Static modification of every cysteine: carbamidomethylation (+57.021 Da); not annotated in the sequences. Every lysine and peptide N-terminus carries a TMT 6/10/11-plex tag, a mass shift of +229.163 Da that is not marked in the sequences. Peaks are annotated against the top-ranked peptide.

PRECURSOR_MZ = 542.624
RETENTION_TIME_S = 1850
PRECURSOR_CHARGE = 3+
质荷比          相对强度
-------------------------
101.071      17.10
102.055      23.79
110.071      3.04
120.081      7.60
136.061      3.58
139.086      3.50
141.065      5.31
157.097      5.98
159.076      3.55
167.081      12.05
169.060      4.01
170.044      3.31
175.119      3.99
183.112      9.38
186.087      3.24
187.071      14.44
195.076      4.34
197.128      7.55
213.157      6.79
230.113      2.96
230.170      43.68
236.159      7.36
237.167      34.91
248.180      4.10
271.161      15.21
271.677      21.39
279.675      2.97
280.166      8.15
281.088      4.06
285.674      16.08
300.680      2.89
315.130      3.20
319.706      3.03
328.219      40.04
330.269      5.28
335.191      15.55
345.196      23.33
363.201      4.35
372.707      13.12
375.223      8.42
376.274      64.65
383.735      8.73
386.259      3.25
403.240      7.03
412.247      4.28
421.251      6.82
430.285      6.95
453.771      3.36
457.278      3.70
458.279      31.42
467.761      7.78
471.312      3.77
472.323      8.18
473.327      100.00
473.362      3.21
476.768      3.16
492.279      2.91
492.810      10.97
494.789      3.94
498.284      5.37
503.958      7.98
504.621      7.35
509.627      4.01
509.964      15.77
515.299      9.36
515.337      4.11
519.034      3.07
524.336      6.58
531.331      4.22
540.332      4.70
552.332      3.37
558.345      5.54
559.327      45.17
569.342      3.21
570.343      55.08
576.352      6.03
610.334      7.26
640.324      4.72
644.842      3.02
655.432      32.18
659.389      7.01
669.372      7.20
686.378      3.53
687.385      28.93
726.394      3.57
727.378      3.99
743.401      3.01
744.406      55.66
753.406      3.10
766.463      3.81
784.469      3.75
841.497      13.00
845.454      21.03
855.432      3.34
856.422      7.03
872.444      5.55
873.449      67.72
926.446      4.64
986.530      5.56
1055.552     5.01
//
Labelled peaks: 101.071 is immonium Q; 102.055 is immonium E; 159.076 is GE-CO internal; 169.060 is GE-H2O internal; 186.087 is QG internal; 187.071 is GE internal; 230.113 is TQ internal; 230.170 is whole tag; 237.167 is y2(2+); 271.677 is y3-H3PO4(2+); 281.088 is IS(ph) internal; 315.130 is QGE internal; 328.219 is y4-H3PO4(2+); 345.196 is b1; 376.274 is y1; 421.251 is y6-H3PO4(2+); 430.285 is a2; 458.279 is b2; 473.327 is y2; 509.964 is precursor-H3PO4(3+); 531.331 is a3; 559.327 is b3; 640.324 is y3; 655.432 is y4-H3PO4; 659.389 is a4; 669.372 is b4-H2O; 687.385 is b4; 726.394 is b5-H2O; 727.378 is b5-NH3; 744.406 is b5; 753.406 is y4; 784.469 is y5-H3PO4; 841.497 is y6-H3PO4; 845.454 is a6; 855.432 is b6-H2O; 856.422 is b6-NH3; 873.449 is b6; 986.530 is b7; 1055.552 is b8-H3PO4
Best match: DLTQGEIS(ph)PK
P(correct): 99%
PTMs: phosphorylation on S8
Calculated mass: 1624.8479 Da
Share of listed intensity explained: 66%
Cleavages seen: 9 of 9
From protein: Zona occludens protein 1 (tjp1a, A0A8M2BG85)
Order not fixed by the main ion series: none

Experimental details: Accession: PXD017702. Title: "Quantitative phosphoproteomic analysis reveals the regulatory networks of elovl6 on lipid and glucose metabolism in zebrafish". Species: Danio rerio. Recorded for this sample: material: liver; extract: IMAC phosphopeptide enrichment; tmt mix: wild type and elovl6 knockout livers. Digestion was done with trypsin. MS/MS on Q Exactive Plus, fragmentation by HCD.